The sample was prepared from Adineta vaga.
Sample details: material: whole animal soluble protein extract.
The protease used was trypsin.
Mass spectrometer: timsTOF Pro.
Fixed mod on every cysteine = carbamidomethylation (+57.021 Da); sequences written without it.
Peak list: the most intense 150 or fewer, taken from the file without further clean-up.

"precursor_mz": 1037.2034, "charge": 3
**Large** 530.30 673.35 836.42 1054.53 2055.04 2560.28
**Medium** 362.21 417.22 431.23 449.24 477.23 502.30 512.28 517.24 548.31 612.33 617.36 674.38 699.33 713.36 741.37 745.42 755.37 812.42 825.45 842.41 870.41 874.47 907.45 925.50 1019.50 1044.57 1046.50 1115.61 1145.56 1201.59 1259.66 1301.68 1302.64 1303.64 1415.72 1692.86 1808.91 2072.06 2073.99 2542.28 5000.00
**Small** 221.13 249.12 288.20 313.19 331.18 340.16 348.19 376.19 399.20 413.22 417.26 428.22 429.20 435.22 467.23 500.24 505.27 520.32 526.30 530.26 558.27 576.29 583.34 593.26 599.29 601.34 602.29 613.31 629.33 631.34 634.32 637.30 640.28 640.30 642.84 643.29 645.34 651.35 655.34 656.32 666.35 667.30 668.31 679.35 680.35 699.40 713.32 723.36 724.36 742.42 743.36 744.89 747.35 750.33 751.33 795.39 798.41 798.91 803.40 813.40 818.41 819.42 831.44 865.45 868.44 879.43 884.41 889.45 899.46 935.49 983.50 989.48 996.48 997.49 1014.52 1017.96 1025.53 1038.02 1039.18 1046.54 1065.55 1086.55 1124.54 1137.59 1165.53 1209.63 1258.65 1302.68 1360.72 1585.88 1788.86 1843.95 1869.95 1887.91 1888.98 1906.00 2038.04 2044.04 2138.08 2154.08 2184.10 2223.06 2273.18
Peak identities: 617.36 is y5 | 674.38 is y6 | 745.42 is y7 | 874.47 is y8 | 1044.57 is y10 | 1115.61 is y11 | 1301.68 is y12 | 651.35 is y12(2+) | 313.19 is b3 | 428.22 is b4 | 612.33 is b6 | 812.42 is b8 | 925.50 is b9 | 1054.53 is b10 | 1808.91 is b17 | 642.84 is y12-17(2+) | 907.45 is y17-17(2+) | 2038.04 is y19-18 | 795.39 is b8-17 | 340.16 is int(PQN) | 1302.68 is y12 M+1
Putative peptide: QAIDALEALEPQNSTNIWAGLEAGLESLR (very likely)
Molecular formula: C135H217N37O47
Calculated mass: 3108.5728 Da
Bond coverage: 13 of 28
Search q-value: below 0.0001
Observed mass: 3108.588 Da
Order not fixed by the main ion series: Q1-I3, A5-L6, E7-A8, P11-I17, G20-L21, L25-R29